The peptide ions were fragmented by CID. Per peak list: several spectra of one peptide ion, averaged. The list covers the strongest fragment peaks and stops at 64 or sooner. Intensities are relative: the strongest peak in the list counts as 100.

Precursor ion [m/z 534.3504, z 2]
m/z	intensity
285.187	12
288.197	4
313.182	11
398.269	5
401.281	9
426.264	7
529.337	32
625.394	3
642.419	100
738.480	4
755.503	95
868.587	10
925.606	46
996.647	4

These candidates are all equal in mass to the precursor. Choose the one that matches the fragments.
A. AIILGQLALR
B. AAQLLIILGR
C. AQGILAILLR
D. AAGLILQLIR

D. The counts of b and y ions that match are 2 for A, 2 for B, 4 for C and 10 for D.

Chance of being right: 0.99
Annotated peaks:
- a4, 285.187
- y2, 288.197
- b4, 313.182
- a5, 398.269
- y3, 401.281
- b5, 426.264
- y4, 529.337
- y5-NH3, 625.394
- y5, 642.419
- y6-NH3, 738.480
- y6, 755.503
- y7, 868.587
- y8, 925.606
- y9, 996.647